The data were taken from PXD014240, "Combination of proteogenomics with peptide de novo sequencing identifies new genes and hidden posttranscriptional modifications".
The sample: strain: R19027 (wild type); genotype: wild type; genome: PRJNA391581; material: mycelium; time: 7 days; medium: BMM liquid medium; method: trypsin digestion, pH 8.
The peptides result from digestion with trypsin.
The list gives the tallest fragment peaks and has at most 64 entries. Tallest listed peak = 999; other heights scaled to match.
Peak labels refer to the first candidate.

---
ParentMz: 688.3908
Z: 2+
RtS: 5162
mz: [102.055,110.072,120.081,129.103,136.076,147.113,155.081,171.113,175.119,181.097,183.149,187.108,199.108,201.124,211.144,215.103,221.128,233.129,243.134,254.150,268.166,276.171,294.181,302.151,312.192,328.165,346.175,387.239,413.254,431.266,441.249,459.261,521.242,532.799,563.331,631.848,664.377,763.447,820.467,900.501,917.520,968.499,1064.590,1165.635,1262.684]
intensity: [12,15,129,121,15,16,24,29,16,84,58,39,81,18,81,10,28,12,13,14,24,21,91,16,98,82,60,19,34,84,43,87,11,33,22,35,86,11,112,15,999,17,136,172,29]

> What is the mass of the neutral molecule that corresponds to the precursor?
It comes to 1374.767 Da, via (m/z − 1.00728) × 2.

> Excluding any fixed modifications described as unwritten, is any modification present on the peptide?
No, none to report.

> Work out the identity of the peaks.
ion	m/z
y9+	917.520
y11+	1165.635
y10+	1064.590
imm F	120.081
y8+	820.467
b3+	312.192
b3-H2O+	294.181
b4+	459.261
y6+	664.377
int(PT-H2O)	181.097
a4+	431.266
int(PTF-H2O)	328.165
b2+	211.144
int(PT)	199.108
int(PTF)	346.175
a2+	183.149
b4-H2O+	441.249
y12++	631.848
y10++	532.799
y12+	1262.684
int(LG)	171.113
int(PG)	155.081
y5+	563.331
int(VT)	201.124
y1+	175.119
int(FPG)	302.151
y9-NH3+	900.501
int(PGV)	254.150
y7+	763.447

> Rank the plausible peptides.
LPTFPGVTAFLGR (confident)

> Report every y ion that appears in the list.
y1, y5, y6, y7, y8, y9, y10, y11 and y12.

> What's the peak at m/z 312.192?
For m/z 312.192, the assignment is b3+: the first 3 residues (LPT), charge 1+.